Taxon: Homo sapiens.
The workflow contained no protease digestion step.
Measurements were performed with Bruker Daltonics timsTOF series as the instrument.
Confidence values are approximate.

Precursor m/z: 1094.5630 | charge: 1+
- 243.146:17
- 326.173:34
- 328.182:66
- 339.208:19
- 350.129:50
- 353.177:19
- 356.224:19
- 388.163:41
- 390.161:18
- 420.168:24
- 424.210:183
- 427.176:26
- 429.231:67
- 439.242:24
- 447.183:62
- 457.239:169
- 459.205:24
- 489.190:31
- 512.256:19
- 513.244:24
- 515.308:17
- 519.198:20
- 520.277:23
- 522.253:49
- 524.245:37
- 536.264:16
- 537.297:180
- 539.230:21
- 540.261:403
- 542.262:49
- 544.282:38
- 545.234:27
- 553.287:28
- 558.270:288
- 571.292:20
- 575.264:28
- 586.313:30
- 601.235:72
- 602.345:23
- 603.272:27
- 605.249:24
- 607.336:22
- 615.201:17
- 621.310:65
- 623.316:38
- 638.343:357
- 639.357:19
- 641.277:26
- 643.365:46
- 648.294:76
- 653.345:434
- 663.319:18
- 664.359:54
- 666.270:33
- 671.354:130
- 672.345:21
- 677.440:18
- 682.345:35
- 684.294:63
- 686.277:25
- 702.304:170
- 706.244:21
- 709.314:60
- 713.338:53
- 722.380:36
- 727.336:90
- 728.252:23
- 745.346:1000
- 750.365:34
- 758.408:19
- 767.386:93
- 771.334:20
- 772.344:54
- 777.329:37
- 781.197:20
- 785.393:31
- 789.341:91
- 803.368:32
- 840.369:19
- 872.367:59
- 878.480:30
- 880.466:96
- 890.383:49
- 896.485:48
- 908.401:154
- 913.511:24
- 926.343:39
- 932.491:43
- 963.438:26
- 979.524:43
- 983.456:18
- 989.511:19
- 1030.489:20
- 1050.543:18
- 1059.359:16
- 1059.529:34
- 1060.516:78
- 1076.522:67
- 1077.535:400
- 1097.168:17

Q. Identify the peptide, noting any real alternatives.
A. DVIETINKY, probability 0.99

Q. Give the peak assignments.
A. 243.146 NK internal, 328.182 b3, 356.224 INK internal, 424.210 y3, 520.277 y4-NH3, 537.297 y4, 540.261 b5-H2O, 558.270 b5, 621.310 y5-NH3, 638.343 y5, 639.357 y5 M+1, 643.365 a6, 653.345 b6-H2O, 671.354 b6, 750.365 y6-NH3, 767.386 y6, 785.393 b7, 880.466 y7, 979.524 y8, 1077.535 prec-NH3
Probable second peptide in the scan: GEYPPGTSTW, 1+, precursor 1094.48. Ions: 350.129 b3, 447.183 b4, 648.294 y6, 702.304 b7, 745.346 y7, 789.341 b8, 890.383 b9, 908.401 y8